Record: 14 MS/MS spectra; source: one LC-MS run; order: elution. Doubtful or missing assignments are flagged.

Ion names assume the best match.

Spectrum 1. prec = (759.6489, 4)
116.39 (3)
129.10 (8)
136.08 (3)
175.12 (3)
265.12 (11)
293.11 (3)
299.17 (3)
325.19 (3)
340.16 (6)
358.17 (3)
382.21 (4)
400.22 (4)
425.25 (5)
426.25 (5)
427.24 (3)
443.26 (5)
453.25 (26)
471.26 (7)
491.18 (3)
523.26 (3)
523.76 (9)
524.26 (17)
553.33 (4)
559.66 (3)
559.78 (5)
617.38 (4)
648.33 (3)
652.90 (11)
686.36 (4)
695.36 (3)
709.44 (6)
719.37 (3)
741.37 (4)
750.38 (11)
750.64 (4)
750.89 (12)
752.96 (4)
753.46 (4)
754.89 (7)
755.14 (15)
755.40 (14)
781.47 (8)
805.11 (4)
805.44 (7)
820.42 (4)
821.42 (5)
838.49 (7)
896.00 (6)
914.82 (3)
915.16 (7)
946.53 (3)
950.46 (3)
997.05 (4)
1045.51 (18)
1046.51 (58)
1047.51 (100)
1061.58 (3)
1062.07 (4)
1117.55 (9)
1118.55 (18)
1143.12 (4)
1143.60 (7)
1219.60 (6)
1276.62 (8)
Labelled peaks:
y1+ +R 175.12
y9++ 553.33
y10++ +K 617.38
y11++ +A 652.90
y12++ +I 709.44
y13++ +S 752.96
y14++ +G 781.47
y15++ +N 838.49
y16++ +D 896.00
y17++ +T 946.53
y18++ +T 997.05
y19++ +E 1061.58
y21+++ +KY 805.11
y24+++ +TDI 914.82
b2+ +EY 293.11
b4-H2O+ 491.18
a2+ 265.12
parent-H2O++++ 754.89
parent-NH3++++ 755.14
imm(Y) 136.08
y13++ isotope 753.46
parent-NH3++++ isotope 755.40
y21+++ isotope 805.44
y24+++ isotope 915.16
Candidate: EYTDIKYETTDNGSIAKITINRPHVR via the M+1 peak, probability 90%
Modified residues: none
Monoisotopic mass: 3033.5520 Da
Looks chimeric with: GALGTAPETAAQMAAR [z=2] - b4+ 299.17, b5+ 400.22, b6+ 471.26, y10+ 1045.51

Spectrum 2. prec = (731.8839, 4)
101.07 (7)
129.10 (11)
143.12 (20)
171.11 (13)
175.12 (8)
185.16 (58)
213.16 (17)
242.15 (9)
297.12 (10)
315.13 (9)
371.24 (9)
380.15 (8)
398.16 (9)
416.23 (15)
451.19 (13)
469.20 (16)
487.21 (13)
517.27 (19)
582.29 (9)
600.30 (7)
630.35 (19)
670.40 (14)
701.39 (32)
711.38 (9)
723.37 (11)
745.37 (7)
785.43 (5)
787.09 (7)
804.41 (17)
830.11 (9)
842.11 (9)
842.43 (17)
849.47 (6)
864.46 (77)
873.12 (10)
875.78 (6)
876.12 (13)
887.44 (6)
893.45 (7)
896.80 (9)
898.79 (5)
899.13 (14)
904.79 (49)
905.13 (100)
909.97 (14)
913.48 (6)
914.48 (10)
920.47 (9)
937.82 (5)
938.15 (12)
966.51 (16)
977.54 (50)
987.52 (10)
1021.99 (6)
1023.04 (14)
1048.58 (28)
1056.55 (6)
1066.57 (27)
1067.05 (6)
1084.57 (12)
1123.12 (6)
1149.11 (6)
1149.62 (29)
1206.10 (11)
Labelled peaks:
y1+ +R 175.12
y3+ +PV 371.24
y5+ +WI 670.40
y6+ +D 785.43
y7+ +Q 913.48
y13++ 849.47
y15++ +FE 987.52
y17++ +GH 1084.57
y17+++ 723.37
y19++ +NE 1206.10
y19+++ 804.41
y20+++ +I 842.11
y21+++ +T 875.78
y22+++ +S 904.79
y23+++ +V 937.82
b2+ +LV 213.16
a2+ 185.16
imm(Q) 101.07
y21+++ isotope 876.12
y22+++ isotope 905.13
y23+++ isotope 938.15
Candidate: LVSTINEGHFEYRHSLKQDWIPVR, probability 99%
Modified residues: none
Monoisotopic mass: 2923.5093 Da
Precursor error: -1.0 ppm
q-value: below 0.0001

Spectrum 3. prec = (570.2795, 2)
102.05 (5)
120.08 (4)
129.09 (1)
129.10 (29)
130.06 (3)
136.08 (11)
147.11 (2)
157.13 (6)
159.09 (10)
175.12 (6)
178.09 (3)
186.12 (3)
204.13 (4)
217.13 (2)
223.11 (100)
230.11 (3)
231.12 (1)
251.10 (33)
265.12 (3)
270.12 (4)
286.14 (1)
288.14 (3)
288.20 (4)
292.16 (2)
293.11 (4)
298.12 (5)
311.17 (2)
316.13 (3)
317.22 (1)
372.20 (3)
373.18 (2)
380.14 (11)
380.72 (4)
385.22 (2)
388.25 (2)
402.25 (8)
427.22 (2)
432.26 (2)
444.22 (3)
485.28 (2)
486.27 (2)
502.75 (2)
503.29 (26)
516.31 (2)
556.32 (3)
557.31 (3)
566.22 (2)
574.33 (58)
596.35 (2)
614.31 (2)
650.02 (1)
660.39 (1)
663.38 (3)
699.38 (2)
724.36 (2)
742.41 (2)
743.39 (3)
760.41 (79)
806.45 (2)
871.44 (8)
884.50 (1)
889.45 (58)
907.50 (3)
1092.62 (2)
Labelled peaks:
y1+ +R 175.12
y2+ +L 288.20
y3+ +N 402.25
y4+ +T 503.29
y5+ +A 574.33
y6+ +W 760.41
y7+ +E 889.45
b2+ +SY 251.10
b3+ +E 380.14
b4+ +W 566.22
y3-NH3+ 385.22
y4-NH3+ 486.27
y5-H2O+ 556.32
y5-NH3+ 557.31
y6-H2O+ 742.41
y6-NH3+ 743.39
y6-NH3++ 372.20
y7-H2O+ 871.44
a2+ 223.11
internal YE-CO 265.12
internal EW-CO 288.14
internal YE 293.11
internal EW-H2O 298.12
internal EW 316.13
imm(E) 102.05
imm(Y) 136.08
imm(W) 159.09
Candidate: SYEWATNLR, probability 99%
Modified residues: none
Monoisotopic mass: 1138.5407 Da
Precursor error: +3.3 ppm
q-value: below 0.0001

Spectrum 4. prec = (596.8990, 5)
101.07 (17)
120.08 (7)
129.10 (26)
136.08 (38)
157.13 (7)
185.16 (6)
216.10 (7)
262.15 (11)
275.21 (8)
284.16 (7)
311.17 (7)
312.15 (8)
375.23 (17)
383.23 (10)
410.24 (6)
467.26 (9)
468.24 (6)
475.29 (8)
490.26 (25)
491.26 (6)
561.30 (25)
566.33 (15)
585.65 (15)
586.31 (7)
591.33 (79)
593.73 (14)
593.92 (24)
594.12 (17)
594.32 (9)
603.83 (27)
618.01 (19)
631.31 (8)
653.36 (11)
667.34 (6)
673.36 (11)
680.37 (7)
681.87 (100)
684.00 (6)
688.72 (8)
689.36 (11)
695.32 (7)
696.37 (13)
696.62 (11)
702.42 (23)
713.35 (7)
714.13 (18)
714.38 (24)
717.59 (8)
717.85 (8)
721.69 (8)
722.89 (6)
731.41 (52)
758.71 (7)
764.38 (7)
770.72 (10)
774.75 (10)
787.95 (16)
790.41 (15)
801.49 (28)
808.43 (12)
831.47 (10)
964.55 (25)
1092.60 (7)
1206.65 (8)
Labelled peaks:
y2+ +SR 262.15
y3+ +L 375.23
y4+ +D 490.26
y5+ +A 561.30
y6+ +Q 689.36
y7+ +T 790.41
b6+ 764.38
y11-H2O++ 695.32
a2+ 157.13
imm(Q) 101.07
imm(Y) 136.08
Candidate: IAYREMPEELRGKYQYYTQADLSR, probability 90%
Modified residues: none
Monoisotopic mass: 2979.4549 Da
Precursor error: +1.2 ppm
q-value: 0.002
Looks chimeric with: QSIVGVNQYVNLAEKK [z=3] - b2+ 216.10, y2+ 275.21, y4+ 475.29, y6+ 702.42, y7+ 801.49, y8+ 964.55, y9+ 1092.60, y10+ 1206.65

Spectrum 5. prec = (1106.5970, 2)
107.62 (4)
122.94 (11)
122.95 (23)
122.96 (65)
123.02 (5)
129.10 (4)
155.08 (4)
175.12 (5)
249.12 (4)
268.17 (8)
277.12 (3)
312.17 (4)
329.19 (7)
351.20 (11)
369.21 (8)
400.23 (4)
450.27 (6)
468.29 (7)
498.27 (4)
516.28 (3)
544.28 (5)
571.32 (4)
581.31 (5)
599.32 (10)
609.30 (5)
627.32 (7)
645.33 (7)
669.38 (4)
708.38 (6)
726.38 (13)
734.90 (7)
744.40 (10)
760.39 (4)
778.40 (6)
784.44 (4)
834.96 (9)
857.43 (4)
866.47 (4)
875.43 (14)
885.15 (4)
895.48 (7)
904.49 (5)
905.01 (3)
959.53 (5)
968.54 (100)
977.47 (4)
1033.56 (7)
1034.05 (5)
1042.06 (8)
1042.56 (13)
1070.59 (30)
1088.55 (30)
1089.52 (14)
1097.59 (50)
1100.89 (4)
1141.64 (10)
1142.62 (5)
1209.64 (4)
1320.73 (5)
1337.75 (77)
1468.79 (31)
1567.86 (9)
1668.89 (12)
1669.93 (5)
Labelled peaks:
y9+ 1070.59
y10+ +A 1141.64
y10++ 571.32
y12+ +PV 1337.75
y12++ 669.38
y13+ +M 1468.79
y13++ 734.90
y14+ +V 1567.86
y14++ 784.44
y15+ +T 1668.89
y15++ 834.96
y18++ +PGL 968.54
y19++ +F 1042.06
b2+ +EF 277.12
b5+ +PGL 544.28
b6+ +T 645.33
b7+ +V 744.40
b8+ +M 875.43
b19++ 1033.56
y1-H2O+ 129.10
y12-NH3+ 1320.73
y18-H2O++ 959.53
b6-H2O+ 627.32
b7-H2O+ 726.38
b8-H2O+ 857.43
a2+ 249.12
a5+ 516.28
parent-H2O++ 1097.59
internal PG 155.08
internal PGL 268.17
internal PGLT 369.21
internal PGLTVM 599.32
y19++ isotope 1042.56
Candidate: EFPGLTVMPVAPGKRENIEK, probability 90%
Modified residues: none
Monoisotopic mass: 2211.1722 Da
Precursor error: +3.3 ppm
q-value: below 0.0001

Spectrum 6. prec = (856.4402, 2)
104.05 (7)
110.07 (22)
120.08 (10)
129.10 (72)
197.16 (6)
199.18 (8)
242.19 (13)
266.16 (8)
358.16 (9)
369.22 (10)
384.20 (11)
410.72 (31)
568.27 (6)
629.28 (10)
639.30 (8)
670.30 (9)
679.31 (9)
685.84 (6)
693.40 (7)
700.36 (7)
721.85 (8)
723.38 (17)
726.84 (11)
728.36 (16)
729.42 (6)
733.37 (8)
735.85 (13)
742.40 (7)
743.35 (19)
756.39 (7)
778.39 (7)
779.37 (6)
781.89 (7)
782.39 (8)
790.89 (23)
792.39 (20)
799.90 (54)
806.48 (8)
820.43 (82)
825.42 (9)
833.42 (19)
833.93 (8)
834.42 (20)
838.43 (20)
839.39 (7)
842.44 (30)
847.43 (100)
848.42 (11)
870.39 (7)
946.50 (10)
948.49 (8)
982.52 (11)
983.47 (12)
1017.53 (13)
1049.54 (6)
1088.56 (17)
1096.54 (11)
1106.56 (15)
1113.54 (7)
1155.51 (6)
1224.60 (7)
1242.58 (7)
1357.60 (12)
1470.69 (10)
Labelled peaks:
y14++ 756.39
y1-H2O+ 129.10
parent-H2O++ 847.43
imm(F) 120.08
Candidate: EALGGSFLETGREAFK, probability 60%
Looks chimeric with: LGAPATVTIPLDQNAGTQPPEQPRP [z=3] - y3+ 369.22, y6+ 723.38, y7+ 820.43, y8+ 948.49, y9+ 1049.54, y10+ 1106.56

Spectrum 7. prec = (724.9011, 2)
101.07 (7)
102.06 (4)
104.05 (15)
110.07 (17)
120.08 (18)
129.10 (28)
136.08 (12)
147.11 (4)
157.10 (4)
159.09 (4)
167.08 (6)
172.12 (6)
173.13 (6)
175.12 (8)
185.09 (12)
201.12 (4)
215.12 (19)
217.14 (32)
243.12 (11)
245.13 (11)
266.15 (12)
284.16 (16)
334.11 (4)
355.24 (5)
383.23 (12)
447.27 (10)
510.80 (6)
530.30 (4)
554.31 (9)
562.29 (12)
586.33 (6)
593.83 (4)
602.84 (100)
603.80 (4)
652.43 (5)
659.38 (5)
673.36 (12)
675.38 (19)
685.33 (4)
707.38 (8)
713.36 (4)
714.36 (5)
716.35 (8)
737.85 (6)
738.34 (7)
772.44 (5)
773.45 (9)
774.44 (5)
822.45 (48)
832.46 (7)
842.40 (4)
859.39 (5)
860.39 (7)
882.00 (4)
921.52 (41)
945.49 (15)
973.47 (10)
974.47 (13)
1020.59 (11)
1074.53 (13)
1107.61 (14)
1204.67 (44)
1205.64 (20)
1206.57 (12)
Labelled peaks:
y1+ +R 175.12
y4+ +SKG 447.27
y5+ +D 562.29
y6+ +L 675.38
y7+ +F 822.45
y8+ +V 921.52
y9+ +V 1020.59
y9++ 510.80
y10+ +S 1107.61
y10++ 554.31
y11+ +P 1204.67
y11++ 602.84
y12++ +L 659.38
b2+ +ML 245.13
y11-H2O++ 593.83
a2+ 217.14
internal PS-CO 157.10
internal PS-H2O 167.08
internal PS 185.09
internal PSV-H2O 266.15
internal PSV 284.16
internal PSVV 383.23
internal PSVVF 530.30
imm(M) 104.05
imm(F) 120.08
Candidate: MLPSVVFLDSKGR, probability 99%
Modified residues: none
Monoisotopic mass: 1447.7857 Da
Precursor error: +1.3 ppm
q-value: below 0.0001

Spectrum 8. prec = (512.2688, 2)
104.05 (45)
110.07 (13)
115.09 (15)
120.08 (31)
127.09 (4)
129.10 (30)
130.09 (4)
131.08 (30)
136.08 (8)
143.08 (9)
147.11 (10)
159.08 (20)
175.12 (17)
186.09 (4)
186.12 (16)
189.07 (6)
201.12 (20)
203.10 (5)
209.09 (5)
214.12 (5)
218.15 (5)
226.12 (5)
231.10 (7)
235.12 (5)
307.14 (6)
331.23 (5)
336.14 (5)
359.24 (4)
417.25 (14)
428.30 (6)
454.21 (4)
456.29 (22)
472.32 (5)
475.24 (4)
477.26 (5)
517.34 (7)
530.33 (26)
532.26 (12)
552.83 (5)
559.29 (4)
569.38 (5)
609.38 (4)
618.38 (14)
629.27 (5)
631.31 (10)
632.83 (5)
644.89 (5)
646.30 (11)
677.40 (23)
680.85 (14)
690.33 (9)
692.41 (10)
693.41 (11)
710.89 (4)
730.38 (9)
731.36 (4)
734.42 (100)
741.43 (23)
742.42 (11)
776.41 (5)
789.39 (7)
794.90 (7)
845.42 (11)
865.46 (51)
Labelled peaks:
y1+ +R 175.12
y3+ +IE 417.25
y4+ +L 530.33
y5+ +F 677.40
y6+ +G 734.42
y7+ +M 865.46
b2+ +SA 159.08
a2+ 131.08
internal MG 189.07
internal MGF 336.14
imm(M) 104.05
imm(F) 120.08
Candidate: SAMGFLIER, probability 99%
Modified residues: none
Monoisotopic mass: 1022.5219 Da
Precursor error: +1.1 ppm
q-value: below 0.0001
Looks chimeric with: RVSLIGDFNGWNR [z=3] - b4+ 456.29, y3+ 475.24, y4+ 532.26, b5+ 569.38, y5+ 646.30, b7+ 741.43

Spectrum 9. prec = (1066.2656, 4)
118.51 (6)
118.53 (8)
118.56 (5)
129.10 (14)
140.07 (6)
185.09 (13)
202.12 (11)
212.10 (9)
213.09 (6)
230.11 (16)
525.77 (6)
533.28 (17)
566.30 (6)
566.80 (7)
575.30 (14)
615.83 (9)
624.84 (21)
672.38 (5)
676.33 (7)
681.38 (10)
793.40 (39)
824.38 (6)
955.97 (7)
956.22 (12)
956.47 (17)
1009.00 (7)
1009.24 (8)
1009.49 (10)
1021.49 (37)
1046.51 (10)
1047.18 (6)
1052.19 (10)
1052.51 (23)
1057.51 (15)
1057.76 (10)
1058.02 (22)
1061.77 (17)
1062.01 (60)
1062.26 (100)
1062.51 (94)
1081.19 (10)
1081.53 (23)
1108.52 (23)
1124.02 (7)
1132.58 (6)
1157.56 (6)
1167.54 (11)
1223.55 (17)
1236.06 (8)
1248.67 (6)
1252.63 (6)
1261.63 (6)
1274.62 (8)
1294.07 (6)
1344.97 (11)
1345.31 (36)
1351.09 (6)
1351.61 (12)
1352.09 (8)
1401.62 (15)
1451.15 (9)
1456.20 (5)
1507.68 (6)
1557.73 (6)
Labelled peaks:
y4+ 533.28
y6+ +PY 793.40
y8+ +PM 1021.49
y9+ +S 1108.52
y10+ +D 1223.55
y11++ +K 676.33
y19++ 1124.02
y20++ +S 1167.54
y21++ +H 1236.06
y21+++ 824.38
y23++ +DD 1351.09
y24++ +T 1401.62
y25++ +V 1451.15
y26++ +I 1507.68
y35+++ 1344.97
b2+ +QT 230.11
b9++ 525.77
b10++ +V 575.30
b11+ +V 1248.67
b11++ 624.84
b12++ +I 681.38
b26++ 1456.20
b29+++ +KDS 1081.19
b2-H2O+ 212.10
b2-NH3+ 213.09
b10-NH3+ 1132.58
b10-H2O++ 566.30
b10-NH3++ 566.80
b11-H2O++ 615.83
b12-H2O++ 672.38
b19-NH3++ 1081.53
b22-NH3++ 1252.63
a2+ 202.12
parent-H2O++++ 1061.77
parent-NH3++++ 1062.01
internal SP 185.09
parent-NH3++++ isotope 1062.26
parent-NH3++++ 2nd isotope 1062.51
y35+++ isotope 1345.31
Candidate: QTPDQRPNIVVIVTDDHSYQTLGTCEKDSPMPYPNFR, probability 90%
Modified residues: none
Monoisotopic mass: 4261.0208 Da
Precursor error: +2.9 ppm
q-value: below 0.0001

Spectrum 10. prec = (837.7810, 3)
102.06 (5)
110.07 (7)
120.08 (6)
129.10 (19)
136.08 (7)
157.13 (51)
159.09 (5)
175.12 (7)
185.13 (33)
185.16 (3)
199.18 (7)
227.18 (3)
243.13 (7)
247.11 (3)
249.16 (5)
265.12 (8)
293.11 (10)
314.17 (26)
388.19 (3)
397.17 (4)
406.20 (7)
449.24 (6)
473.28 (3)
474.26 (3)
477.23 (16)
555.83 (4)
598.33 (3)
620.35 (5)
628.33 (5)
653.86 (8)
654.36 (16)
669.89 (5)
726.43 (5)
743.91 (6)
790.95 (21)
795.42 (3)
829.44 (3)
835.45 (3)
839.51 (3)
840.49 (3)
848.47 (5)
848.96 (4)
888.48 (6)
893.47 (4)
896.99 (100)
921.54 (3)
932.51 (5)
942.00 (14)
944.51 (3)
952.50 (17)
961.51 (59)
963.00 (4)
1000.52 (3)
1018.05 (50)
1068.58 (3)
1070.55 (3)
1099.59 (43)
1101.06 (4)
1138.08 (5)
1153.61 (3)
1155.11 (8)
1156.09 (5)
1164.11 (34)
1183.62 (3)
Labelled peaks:
y1+ +R 175.12
y9++ 555.83
y10++ +E 620.35
y11++ +V 669.89
y12++ +L 726.43
y13++ +E 790.95
y14++ +D 848.47
y15++ +P 896.99
y16++ +E 961.51
y17++ +I 1018.05
y18++ +Y 1099.59
y19++ +E 1164.11
b2+ +AI 185.13
b3+ +E 314.17
b4+ +Y 477.23
y7-NH3+ 921.54
y15-NH3++ 888.48
y16-H2O++ 952.50
y19-H2O++ 1155.11
a2+ 157.13
a4+ 449.24
internal IE 243.13
internal EY-CO 265.12
internal EY 293.11
internal IEY-H2O 388.19
internal IEY 406.20
imm(E) 102.06
imm(H) 110.07
imm(F) 120.08
imm(Y) 136.08
Candidate: AIEYIEPDELVEATPHFIRLR, probability 99%
Modified residues: none
Monoisotopic mass: 2510.3169 Da
Precursor error: +1.7 ppm
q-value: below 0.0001

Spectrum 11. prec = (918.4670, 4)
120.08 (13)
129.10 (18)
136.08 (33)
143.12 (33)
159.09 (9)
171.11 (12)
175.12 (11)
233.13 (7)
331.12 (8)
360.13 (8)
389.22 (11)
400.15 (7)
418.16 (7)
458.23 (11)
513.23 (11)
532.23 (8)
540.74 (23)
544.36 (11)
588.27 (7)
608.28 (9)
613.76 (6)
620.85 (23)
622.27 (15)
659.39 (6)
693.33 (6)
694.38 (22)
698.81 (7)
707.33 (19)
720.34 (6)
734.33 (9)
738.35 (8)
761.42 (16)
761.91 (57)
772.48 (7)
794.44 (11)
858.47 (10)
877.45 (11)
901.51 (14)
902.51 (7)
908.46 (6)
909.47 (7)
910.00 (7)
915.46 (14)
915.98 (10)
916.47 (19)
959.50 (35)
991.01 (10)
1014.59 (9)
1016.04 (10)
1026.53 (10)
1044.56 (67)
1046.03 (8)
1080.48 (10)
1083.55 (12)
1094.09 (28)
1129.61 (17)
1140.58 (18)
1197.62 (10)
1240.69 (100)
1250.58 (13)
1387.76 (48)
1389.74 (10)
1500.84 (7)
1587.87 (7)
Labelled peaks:
y1+ +R 175.12
y4+ +QIK 544.36
y5+ +D 659.39
y6+ +L 772.48
y7+ +E 901.51
y8+ +I 1014.59
y10+ +PE 1240.69
y10++ 620.85
y11+ +F 1387.76
y11++ 694.38
y12+ +I 1500.84
y13+ +S 1587.87
y13++ 794.44
y14++ +Q 858.47
y15++ +D 915.98
y16++ +S 959.50
y17++ +I 1016.04
y18++ +G 1044.56
y19++ +V 1094.09
y20++ +A 1129.61
b2+ +GL 171.11
b8+ 908.46
b12+ 1250.58
b13++ +Y 707.33
b13-NH3++ 698.81
b14-NH3++ 734.33
a2+ 143.12
internal SDQ 331.12
internal PYK 389.22
internal SDQS 418.16
internal PYKSFD 738.35
imm(F) 120.08
imm(Y) 136.08
b8+ isotope 909.47
Candidate: GLPYKSFDGNGNYAVGISDQSIFPEIELDQIKR, probability 99%
Modified residues: none
Monoisotopic mass: 3669.8315 Da
Precursor error: +2.0 ppm
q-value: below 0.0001

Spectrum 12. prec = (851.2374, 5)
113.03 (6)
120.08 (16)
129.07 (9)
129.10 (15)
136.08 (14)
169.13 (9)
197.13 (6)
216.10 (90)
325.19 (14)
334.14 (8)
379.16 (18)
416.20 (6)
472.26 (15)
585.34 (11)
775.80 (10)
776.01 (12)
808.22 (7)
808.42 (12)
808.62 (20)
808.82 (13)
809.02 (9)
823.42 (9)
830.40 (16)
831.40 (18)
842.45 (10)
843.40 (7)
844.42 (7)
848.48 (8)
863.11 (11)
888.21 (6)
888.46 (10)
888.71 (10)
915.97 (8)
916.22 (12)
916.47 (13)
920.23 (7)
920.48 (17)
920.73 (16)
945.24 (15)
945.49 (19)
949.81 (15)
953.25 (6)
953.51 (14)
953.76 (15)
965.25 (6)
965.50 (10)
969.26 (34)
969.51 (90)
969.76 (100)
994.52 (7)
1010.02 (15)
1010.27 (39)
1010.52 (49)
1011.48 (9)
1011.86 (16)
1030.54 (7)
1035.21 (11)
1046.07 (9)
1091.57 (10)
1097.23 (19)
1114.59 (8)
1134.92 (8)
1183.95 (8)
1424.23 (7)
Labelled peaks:
y18++ 1046.07
y19++ +H 1114.59
y22+++ +PM(+15.99)D 863.11
y24++ +PY 1424.23
y24+++ 949.81
y27+++ +AGK 1035.21
y29+++ +IW 1134.92
y30+++ +F 1183.95
y34^5 808.22
b2+ +TN 216.10
b3+ +Y 379.16
b28+++ 1097.23
b8-H2O+ 945.49
internal PVQ 325.19
internal PVQF 472.26
internal PVQFI 585.34
imm(F) 120.08
imm(Y) 136.08
y34^5 isotope 808.42
y34^5 2nd isotope 808.62
y34^5 3rd isotope 808.82
Candidate: TNYPVQFIWAGKPYPM(+15.99)DHGAIEIFNRLNDLTAKYPR, probability 90%
Modified residues: oxidation on M16
Monoisotopic mass: 4251.1364 Da
Precursor error: +3.3 ppm
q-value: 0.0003

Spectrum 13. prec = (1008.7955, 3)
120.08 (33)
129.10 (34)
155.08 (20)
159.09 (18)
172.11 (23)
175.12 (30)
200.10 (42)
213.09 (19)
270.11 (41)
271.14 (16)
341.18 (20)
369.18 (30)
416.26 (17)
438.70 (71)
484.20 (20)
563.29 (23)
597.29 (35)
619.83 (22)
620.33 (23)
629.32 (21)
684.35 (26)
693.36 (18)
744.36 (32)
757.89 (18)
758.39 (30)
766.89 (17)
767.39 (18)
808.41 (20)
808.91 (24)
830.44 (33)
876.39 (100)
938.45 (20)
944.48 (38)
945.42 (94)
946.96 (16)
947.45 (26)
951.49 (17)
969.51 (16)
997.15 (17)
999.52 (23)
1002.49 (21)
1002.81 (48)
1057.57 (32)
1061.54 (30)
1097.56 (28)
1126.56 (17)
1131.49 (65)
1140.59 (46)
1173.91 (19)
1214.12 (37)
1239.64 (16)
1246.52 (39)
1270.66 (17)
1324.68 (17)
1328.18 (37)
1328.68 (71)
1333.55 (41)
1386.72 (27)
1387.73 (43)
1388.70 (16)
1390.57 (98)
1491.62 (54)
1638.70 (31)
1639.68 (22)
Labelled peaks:
y1+ +R 175.12
y3+ +QL 416.26
y4+ +M(+15.99) 563.29
b7+ 767.39
b10+ +DLM 1126.56
b11+ +I 1239.64
b11++ 620.33
b13++ +EF 758.39
b14++ +T 808.91
b17++ +GSD 938.45
b20++ +WCP 1131.49
y10-H2O+ 1246.52
y11-H2O+ 1333.55
y12-H2O+ 1390.57
y13-H2O+ 1491.62
y14-H2O+ 1638.70
y14-NH3+ 1639.68
a2+ 155.08
imm(F) 120.08
imm(W) 159.09
Candidate: (-17.03)-QAAEQKKDLMIEFTGSDWCPPCM(+15.99)QLR, probability 90%
Modified residues: cyclisation to pyroglutamate on the N-terminus and oxidation on M23
Monoisotopic mass: 3023.3650 Da
Precursor error: -0.1 ppm
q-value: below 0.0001
Looks chimeric with: DPGVDLFSAGQWVDVIGTSKGKGFQGAMR [z=3] - b2+ 213.09, b3+ 270.11, b4+ 369.18, b5+ 484.20, b6+ 597.29, y13+ 1324.68

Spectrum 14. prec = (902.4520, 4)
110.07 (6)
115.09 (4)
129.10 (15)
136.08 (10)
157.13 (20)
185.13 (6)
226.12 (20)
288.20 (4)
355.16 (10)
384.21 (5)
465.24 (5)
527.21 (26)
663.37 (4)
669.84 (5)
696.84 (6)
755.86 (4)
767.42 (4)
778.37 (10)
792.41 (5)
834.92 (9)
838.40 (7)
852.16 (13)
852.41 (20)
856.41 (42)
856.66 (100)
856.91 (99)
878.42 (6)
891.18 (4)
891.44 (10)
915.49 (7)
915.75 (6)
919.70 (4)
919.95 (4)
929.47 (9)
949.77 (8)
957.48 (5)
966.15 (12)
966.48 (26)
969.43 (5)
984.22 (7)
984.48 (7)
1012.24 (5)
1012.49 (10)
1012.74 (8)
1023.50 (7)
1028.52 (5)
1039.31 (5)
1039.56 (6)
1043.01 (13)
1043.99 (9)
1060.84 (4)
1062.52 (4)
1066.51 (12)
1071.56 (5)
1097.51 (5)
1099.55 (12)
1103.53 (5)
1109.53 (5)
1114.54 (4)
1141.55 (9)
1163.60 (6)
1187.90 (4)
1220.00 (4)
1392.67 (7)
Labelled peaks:
y6+ 663.37
y7+ +E 792.41
y8+ +H 929.47
y8++ 465.24
y9+ +V 1028.52
y13+ 1392.67
y13++ 696.84
y14++ +Y 778.37
y15++ +L 834.92
y19++ 1043.01
y20++ +I 1099.55
y21++ +K 1163.60
y26+++ 966.15
y28+++ +GD 1023.50
y29+++ +E 1066.51
y31+++ +PQ 1141.55
b2+ +AL 185.13
y1-H2O+ 129.10
b9-H2O+ 891.44
a2+ 157.13
internal PQE 355.16
internal PQEGD 527.21
imm(H) 110.07
imm(Y) 136.08
y26+++ isotope 966.48
Candidate: ALPQEGDPTLMQKIGDMILYGGSYVHETASKEK, probability 90%
Modified residues: none
Monoisotopic mass: 3605.7746 Da
Precursor error: +1.2 ppm
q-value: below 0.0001

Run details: Organism: Akkermansia muciniphila ATCC BAA-835. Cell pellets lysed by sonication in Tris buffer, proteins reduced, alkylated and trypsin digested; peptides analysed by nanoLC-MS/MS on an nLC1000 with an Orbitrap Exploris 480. Sample details: strain: MucT (ATCC BAA-835); material: cells; medium: basal medium; treatment: vehicle control; time: 21 h. Digest: trypsin. Instrument and fragmentation method: Orbitrap Exploris 480, HCD.